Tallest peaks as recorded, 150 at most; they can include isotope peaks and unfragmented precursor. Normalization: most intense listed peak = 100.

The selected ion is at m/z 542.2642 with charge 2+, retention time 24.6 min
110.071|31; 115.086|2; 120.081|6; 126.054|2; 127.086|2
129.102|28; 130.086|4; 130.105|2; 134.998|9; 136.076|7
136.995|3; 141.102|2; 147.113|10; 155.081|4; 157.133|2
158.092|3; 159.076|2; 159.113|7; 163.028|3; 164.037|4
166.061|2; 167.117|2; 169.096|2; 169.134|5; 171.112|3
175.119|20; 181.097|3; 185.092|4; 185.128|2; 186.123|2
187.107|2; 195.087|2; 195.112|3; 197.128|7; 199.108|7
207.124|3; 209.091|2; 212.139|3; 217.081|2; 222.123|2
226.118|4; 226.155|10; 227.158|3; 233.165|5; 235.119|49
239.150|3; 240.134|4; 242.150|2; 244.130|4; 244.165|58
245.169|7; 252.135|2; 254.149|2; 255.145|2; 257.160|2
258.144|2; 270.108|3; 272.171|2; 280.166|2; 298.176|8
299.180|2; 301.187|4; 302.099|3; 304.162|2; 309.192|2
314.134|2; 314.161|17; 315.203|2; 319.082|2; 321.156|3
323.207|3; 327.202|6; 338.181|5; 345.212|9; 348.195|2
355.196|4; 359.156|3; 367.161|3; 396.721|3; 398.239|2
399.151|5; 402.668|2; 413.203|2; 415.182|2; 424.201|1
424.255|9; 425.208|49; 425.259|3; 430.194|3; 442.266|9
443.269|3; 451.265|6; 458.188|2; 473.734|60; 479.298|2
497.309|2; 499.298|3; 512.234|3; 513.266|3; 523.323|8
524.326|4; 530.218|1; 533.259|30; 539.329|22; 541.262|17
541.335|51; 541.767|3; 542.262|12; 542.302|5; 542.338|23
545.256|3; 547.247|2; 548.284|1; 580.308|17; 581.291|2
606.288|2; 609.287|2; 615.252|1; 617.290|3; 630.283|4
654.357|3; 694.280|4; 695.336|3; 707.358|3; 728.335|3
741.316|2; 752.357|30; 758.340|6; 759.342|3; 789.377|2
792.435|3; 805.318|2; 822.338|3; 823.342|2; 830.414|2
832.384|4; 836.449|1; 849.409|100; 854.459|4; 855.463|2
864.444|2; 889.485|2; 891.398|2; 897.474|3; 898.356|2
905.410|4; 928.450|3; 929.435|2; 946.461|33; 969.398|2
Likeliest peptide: HPPGN(deam)EIYR - 0.60; or HPPGDEIYR - 0.40
Assigned peaks for the first candidate: 110.071 = imm. H | 127.086 = int. PG-CO | 136.076 = imm. Y | 155.081 = int. PG | 158.092 = y1-NH3 | 167.117 = int. PP-CO | 175.119 = y1 | 195.112 = int. PP | 207.124 = a2 | 235.119 = b2 | 252.135 = int. PPG | 270.108 = int. PGN(deam) | 302.099 = int. GN(deam)E | 314.161 = b3-H2O | 321.156 = y2-NH3 | 338.181 = y2 | 367.161 = int. PPGN(deam) | 399.151 = int. PGN(deam)E | 415.182 = int. GN(deam)EI | 425.208 = y7^2 | 451.265 = y3 | 473.734 = y8^2 | 512.234 = int. PGN(deam)EI | 533.259 = precursor-H2O^2 | 542.262 = precursor^2 | 580.308 = y4 | 609.287 = int. PPGN(deam)EI | 615.252 = b6-H2O | 695.336 = y5 | 728.335 = b7-H2O | 752.357 = y6 | 832.384 = y7-NH3 | 849.409 = y7 | 891.398 = b8-H2O | 928.450 = y8-H2O | 929.435 = y8-NH3 | 946.461 = y8

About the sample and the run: Organism: Homo sapiens. The proteins had been digested by trypsin. The fragmentation method was HCD.